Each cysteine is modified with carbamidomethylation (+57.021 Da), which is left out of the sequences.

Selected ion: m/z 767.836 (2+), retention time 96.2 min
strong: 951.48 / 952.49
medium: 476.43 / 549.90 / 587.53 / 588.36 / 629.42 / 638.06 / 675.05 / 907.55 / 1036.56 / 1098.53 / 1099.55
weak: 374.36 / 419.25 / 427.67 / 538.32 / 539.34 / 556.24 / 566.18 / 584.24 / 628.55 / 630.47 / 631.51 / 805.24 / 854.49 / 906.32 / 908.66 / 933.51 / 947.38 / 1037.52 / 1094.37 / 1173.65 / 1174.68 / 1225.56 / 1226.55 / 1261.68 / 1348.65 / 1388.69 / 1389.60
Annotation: 588.36 y4+ | 854.49 y6+ +HE | 427.67 y6++ | 951.48 y7+ +P | 476.43 y7++ | 1098.53 y8+ +F | 549.90 y8++ | 1261.68 y9+ +Y | 631.51 y9++ | 1348.65 y10+ +S | 675.05 y10++ | 584.24 b5+ | 947.38 b8+ +PHE | 1094.37 b9+ +F | 1225.56 b10+ +M | 1388.69 b11+ +Y | 933.51 y7-H2O+ | 419.25 b4-H2O+ | 566.18 b5-H2O+ | 556.24 a5+ | 952.49 y7+ 13C | 1099.55 y8+ 13C | 1226.55 b10+ 13C | 1389.60 b11+ 13C
Proposed sequence: GESYFPHEFMYK (0.99)
Formula: C73H95N15O20S
Calculated mass: 1533.6599 Da
Share of listed intensity explained: 74%
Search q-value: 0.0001

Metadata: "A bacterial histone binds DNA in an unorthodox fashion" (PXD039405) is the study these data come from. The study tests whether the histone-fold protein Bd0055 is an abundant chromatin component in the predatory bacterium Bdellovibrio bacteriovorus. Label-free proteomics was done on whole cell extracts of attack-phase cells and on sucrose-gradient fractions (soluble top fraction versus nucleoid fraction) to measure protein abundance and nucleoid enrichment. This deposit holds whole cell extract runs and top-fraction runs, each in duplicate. Sample conditions: organism: Bdellovibrio bacteriovorus; material: cells; extract: sucrose gradient top fraction (soluble cytosolic proteins); method: LTQ Orbitrap Velos, CID, 120 min stepped gradient. The proteins had been digested by trypsin. Fragmentation | CID. Expect fragment mass errors of up to 0.5 m/z.